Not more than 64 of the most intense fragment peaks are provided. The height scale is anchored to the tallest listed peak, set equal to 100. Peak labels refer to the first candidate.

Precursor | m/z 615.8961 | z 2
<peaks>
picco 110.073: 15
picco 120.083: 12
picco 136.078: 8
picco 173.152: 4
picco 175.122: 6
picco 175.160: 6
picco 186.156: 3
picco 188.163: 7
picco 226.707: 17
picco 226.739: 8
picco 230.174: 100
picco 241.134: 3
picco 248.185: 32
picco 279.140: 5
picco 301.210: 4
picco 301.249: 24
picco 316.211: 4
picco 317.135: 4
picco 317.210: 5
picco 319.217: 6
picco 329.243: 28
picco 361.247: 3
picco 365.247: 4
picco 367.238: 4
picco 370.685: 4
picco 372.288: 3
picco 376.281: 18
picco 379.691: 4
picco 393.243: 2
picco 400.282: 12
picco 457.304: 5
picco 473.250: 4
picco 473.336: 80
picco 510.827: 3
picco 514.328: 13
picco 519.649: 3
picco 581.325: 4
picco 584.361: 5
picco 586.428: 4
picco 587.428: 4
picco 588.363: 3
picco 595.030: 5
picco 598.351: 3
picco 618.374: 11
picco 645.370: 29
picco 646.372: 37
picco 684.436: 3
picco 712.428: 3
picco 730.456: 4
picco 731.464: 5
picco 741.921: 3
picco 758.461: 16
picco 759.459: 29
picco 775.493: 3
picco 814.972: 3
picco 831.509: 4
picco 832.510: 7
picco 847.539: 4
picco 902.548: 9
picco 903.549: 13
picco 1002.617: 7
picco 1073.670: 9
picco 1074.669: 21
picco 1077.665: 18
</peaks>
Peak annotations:
376.281 → y1
473.336 → y2
586.428 → y3
831.509 → y6
902.548 → y7
329.243 → b1
400.282 → b2
457.304 → b3
514.328 → b4
645.370 → b5
758.461 → b6
301.249 → a1
372.288 → a2
730.456 → a6
317.135 → int. AGGM
230.174 → tag ion
First choice: [+229.1629]-VAGGMIPK[+229.1629]
Confidence: confident, 99%
Also possible: none in contention
Molecular formula: C50[13C]8H101N11[15N]2O13S
Theoretical neutral mass: 1229.7572 Da
Matched intensity: 48%
Bond coverage: 7 of 7
Precursor neutral mass: 1229.778 Da
Order not fixed by the main ion series: none

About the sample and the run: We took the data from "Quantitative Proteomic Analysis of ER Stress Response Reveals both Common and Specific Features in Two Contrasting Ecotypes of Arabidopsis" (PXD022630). The sample was obtained from Arabidopsis thaliana. Sample details: material: whole seedlings. Enzymatic digestion was performed using trypsin. MS instrument: Q Exactive | fragmentation: HCD.